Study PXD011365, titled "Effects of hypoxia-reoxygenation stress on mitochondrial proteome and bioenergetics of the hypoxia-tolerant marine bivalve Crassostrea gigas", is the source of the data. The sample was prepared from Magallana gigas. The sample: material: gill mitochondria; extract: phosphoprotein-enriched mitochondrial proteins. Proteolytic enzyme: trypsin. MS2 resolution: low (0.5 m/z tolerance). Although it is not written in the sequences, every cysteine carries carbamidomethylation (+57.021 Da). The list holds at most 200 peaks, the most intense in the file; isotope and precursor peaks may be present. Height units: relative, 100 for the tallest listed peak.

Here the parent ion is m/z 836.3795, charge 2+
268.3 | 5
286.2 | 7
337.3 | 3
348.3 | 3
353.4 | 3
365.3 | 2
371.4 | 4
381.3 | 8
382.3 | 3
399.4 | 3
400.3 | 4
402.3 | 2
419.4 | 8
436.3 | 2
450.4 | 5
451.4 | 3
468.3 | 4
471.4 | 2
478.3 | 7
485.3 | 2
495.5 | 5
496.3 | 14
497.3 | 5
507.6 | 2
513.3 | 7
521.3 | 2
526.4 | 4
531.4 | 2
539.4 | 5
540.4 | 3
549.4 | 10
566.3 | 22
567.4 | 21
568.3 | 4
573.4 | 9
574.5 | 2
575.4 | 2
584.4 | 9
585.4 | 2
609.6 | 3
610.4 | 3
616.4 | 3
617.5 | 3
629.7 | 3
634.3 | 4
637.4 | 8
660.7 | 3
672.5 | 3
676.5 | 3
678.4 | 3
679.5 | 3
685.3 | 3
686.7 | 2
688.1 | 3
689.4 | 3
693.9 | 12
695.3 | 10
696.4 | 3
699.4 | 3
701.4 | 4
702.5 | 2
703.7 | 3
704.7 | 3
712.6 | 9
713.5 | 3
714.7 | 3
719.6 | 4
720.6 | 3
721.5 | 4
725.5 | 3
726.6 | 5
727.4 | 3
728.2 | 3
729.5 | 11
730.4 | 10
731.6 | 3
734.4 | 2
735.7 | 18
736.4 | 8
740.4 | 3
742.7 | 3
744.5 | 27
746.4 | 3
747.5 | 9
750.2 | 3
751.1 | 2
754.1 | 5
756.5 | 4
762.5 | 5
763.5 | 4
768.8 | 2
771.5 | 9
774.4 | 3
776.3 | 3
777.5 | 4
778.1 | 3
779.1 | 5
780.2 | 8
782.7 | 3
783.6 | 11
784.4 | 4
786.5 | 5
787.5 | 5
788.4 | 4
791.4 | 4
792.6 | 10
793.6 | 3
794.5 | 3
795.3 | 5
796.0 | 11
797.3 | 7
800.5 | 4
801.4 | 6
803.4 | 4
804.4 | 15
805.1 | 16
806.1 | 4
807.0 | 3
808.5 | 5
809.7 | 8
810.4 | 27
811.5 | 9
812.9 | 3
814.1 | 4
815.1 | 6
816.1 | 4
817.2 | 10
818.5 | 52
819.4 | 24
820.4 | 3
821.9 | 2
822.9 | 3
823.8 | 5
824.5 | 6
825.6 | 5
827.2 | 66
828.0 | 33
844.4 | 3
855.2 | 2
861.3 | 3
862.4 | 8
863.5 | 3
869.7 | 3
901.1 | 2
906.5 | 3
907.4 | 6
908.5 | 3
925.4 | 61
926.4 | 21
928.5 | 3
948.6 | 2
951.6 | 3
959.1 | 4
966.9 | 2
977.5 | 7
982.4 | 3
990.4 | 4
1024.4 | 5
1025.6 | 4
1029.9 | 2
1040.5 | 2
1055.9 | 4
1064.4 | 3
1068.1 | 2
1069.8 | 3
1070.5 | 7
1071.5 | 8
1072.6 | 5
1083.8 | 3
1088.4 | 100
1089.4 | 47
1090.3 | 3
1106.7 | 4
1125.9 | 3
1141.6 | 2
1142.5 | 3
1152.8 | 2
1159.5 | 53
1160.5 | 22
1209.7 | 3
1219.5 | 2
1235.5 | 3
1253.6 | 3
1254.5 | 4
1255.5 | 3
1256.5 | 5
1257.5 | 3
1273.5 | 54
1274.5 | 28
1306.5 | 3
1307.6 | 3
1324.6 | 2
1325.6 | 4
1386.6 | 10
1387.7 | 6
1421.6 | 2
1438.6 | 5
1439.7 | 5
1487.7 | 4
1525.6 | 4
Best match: IATLNAYDDEM(ox)ANSK
Estimated confidence: very strong, 99%
Formula: C69H110N18O28S
Precursor error: -0.8 ppm
Cleavages seen: 13 of 14
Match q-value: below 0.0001
Measured neutral mass: 1670.744 Da
Order taken from the database: I1-A2
Fragment annotation: 419.4 -> y4+ | 566.3 -> y5+ | 695.3 -> y6+ | 810.4 -> y7+ | 925.4 -> y8+ | 1088.4 -> y9+ | 1159.5 -> y10+ | 1273.5 -> y11+ | 637.4 -> y11++ | 1386.6 -> y12+ | 693.9 -> y12++ | 1487.7 -> y13+ | 744.5 -> y13++ | 286.2 -> b3+ | 513.3 -> b5+ | 584.4 -> b6+ | 747.5 -> b7+ | 862.4 -> b8+ | 977.5 -> b9+ | 1253.6 -> b11+ | 1324.6 -> b12+ | 1438.6 -> b13+ | 1525.6 -> b14+ | 907.4 -> y8-H2O+ | 1071.5 -> y9-NH3+ | 1256.5 -> y11-NH3+ | 381.3 -> b4-H2O+ | 496.3 -> b5-NH3+ | 729.5 -> b7-H2O+ | 1235.5 -> b11-H2O+ | 1306.5 -> b12-H2O+ | 1307.6 -> b12-NH3+ | 1421.6 -> b13-NH3+ | 485.3 -> a5+ | 827.2 -> precursor-H2O++ | 497.3 -> b5-NH3+ iso1 | 585.4 -> b6+ iso1 | 696.4 -> y6+ iso1 | 811.5 -> y7+ iso1 | 863.5 -> b8+ iso1 | 908.5 -> y8-H2O+ iso1 | 926.4 -> y8+ iso1 | 1072.6 -> y9-NH3+ iso1 | 1089.4 -> y9+ iso1 | 1160.5 -> y10+ iso1 | 1257.5 -> y11-NH3+ iso1 | 1274.5 -> y11+ iso1 | 1387.7 -> y12+ iso1 | 1439.7 -> b13+ iso1